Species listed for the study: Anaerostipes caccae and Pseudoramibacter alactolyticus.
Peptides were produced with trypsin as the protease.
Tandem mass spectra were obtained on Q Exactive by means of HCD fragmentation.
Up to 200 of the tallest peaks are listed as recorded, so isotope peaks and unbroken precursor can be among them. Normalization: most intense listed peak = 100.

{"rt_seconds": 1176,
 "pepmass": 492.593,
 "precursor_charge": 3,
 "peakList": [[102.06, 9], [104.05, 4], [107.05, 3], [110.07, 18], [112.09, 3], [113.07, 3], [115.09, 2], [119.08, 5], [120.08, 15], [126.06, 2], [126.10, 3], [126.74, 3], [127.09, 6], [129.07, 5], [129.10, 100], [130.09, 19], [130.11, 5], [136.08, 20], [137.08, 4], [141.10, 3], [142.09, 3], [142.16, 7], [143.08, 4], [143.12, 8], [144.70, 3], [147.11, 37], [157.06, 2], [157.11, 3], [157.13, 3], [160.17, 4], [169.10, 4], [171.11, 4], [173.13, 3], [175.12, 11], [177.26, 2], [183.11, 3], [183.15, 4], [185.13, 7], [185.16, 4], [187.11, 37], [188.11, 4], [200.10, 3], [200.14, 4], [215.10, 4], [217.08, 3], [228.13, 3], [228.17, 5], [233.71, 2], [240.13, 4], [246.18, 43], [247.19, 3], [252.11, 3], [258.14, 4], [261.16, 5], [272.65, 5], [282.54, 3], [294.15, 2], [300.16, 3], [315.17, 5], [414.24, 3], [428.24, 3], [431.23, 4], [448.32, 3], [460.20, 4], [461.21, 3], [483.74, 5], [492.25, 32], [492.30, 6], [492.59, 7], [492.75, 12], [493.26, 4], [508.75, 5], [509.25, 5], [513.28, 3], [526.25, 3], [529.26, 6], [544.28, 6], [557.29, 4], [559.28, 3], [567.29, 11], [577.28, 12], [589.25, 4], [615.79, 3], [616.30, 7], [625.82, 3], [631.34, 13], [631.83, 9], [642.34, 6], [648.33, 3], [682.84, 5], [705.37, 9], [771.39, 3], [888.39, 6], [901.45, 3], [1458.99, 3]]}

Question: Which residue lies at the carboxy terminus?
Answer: Lysine, i.e. K.

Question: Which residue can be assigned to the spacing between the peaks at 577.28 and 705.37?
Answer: The gap is 128.09, which matches lysine (K), residue mass 128.09.

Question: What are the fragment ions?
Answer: [(147.11, "y1"), (246.18, "y2"), (577.28, "y5"), (705.37, "y6"), (567.29, "y10++"), (631.34, "y11++"), (215.10, "b2"), (414.24, "b4"), (529.26, "b5"), (642.34, "b6"), (771.39, "b7"), (615.79, "b11++"), (129.10, "y1-H2O"), (130.09, "y1-NH3"), (228.17, "y2-H2O"), (559.28, "y5-H2O"), (187.11, "a2"), (492.59, "precursor+++"), (300.16, "int(ADL)"), (315.17, "int(KAD)"), (460.20, "int(KTDD)"), (102.06, "imm(E)"), (130.11, "y1-H2O isotope"), (188.11, "a2 isotope"), (247.19, "y2 isotope"), (631.83, "y11++ isotope")]

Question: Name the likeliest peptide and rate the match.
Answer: DVKADLEKTDDVK, high

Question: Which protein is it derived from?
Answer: Large ribosomal subunit protein uL18 (rplR, B0MGV3, Anaerostipes caccae), residues 62 to 74.